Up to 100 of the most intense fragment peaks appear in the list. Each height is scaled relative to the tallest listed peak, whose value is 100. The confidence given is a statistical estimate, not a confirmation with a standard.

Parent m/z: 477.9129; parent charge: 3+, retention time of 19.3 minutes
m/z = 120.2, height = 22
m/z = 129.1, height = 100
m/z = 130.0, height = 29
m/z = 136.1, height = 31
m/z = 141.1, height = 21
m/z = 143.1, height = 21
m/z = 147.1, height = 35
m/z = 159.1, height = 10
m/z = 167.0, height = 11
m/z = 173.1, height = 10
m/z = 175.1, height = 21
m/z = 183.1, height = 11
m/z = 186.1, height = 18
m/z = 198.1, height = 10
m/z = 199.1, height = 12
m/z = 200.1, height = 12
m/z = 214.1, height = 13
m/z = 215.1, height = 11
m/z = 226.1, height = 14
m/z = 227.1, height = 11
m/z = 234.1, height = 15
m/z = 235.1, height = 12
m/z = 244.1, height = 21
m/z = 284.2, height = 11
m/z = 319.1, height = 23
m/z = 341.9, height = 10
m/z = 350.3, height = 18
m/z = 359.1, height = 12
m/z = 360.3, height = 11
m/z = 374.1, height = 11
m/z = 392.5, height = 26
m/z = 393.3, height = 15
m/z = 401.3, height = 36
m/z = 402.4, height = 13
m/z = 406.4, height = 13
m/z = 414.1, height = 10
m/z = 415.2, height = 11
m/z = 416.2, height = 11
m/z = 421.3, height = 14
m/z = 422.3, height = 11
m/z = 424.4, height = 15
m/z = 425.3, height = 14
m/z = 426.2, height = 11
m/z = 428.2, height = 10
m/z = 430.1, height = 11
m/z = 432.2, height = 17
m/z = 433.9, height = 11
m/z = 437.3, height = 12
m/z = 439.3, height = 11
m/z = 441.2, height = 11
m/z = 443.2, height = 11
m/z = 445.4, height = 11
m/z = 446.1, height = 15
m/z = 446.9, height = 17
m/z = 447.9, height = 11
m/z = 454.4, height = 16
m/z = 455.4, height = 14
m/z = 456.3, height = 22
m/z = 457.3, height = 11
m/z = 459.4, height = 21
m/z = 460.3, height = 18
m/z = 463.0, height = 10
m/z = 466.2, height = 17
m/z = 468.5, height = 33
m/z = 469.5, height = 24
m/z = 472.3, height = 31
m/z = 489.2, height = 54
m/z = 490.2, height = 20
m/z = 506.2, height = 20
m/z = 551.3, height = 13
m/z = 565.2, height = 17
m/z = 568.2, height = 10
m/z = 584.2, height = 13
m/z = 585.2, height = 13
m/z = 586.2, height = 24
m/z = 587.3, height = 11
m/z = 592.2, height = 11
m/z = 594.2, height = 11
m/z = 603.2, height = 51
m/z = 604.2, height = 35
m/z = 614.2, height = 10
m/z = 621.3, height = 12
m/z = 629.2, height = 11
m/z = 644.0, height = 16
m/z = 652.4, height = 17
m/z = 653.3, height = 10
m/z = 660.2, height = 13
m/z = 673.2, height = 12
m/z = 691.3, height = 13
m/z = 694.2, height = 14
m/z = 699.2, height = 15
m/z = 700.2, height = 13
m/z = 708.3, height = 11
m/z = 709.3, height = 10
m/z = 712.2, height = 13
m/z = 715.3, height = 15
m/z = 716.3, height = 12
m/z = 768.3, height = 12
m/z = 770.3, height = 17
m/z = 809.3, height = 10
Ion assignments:
m/z 175.1: y1
m/z 319.1: y3
m/z 432.2: y4
m/z 489.2: y5
m/z 603.2: y6
m/z 652.4: y12^2
m/z 244.1: b2
m/z 629.2: b12^2
m/z 214.1: y2-H2O
m/z 226.1: b2-H2O
m/z 415.2: b7^2 or y4-NH3
m/z 585.2: b5-NH3 or y6-H2O
m/z 490.2: y5 isotope
Top candidate: KDDKDNINGLSGR
Assignment confidence: 99%
Also possible: none in contention
Chemical formula: C57H98N20O23
Theoretical neutral mass: 1430.7114 Da
Mass error: +3.8 ppm
Intensity explained: 17%
Measured neutral mass: 1430.717 Da

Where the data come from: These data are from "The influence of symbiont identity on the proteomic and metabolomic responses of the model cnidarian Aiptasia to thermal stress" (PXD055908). The sample comes from Exaiptasia diaphana. Protease: trypsin. Acquired on Orbitrap Fusion Lumos with HCD. The fragment scans are low resolution (about ±0.5 m/z).